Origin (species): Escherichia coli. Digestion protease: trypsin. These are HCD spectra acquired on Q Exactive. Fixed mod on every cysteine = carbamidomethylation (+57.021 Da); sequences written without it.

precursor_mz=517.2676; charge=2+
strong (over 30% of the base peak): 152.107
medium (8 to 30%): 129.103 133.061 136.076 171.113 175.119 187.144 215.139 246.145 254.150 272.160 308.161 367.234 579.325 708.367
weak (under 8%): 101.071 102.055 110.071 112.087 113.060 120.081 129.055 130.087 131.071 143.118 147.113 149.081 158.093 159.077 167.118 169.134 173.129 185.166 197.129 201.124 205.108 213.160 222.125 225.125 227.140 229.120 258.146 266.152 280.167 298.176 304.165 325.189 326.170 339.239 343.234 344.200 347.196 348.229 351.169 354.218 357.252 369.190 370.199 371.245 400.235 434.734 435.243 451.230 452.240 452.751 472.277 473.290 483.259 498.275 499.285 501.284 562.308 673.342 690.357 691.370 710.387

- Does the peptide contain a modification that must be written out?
  Yes, this peptide has acetylation on the N-terminus and crotonylation on K2.

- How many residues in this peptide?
  Its length is 7 residues.

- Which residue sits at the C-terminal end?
  Arginine, i.e. R.

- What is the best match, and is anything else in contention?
  [Acetyl]-SK[Crotonyl]EKFER
ID confidence: near certain, 99%

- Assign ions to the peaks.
  102.055 a1, 112.087 R-NH3 immonium, 120.081 F immonium, 158.093 y1-NH3, 175.119 y1, 298.176 a2, 304.165 y2, 308.161 b2-H2O, 326.170 b2, 451.230 y3, 452.751 y6 2+, 579.325 y4, 690.357 y5-H2O, 708.367 y5